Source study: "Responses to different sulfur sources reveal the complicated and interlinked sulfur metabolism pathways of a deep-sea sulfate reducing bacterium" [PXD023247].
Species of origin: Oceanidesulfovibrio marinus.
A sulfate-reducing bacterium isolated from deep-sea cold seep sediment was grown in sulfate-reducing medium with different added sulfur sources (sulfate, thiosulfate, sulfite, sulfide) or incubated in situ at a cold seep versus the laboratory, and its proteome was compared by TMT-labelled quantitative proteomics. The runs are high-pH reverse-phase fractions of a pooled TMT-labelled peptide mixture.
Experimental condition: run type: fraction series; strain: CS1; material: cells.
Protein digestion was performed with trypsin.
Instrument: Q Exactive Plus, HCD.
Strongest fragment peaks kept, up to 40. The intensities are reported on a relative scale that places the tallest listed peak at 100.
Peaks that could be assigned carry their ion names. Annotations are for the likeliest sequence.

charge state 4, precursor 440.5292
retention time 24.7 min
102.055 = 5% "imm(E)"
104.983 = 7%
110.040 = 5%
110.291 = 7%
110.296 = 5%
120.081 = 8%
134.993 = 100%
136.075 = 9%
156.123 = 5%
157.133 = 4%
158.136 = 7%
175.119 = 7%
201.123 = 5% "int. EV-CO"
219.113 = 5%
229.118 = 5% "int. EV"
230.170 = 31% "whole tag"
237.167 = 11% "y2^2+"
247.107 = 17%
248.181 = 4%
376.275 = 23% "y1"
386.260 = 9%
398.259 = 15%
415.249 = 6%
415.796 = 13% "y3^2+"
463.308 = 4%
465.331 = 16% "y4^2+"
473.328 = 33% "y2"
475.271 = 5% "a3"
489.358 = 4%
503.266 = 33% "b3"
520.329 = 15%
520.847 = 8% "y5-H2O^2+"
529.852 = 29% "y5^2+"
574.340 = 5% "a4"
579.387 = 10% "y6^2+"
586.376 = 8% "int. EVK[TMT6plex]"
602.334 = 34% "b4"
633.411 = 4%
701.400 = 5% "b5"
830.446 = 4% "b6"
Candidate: [TMT6plex]-SGEVVEVK[TMT6plex]PK[TMT6plex] (0.99)
Modifications: a TMT 6/10/11-plex tag on the N-terminus, a TMT 6/10/11-plex tag on K8 and a TMT 6/10/11-plex tag on K10
Molecular formula: C71[13C]12H142N15[15N]3O22
Explained intensity: 53%
Bonds covered: 7 of 9
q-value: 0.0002
Protein match: Integration host factor subunit beta (DQK91_20845, A0A6P1ZEJ2)
Measured neutral mass: 1758.088 Da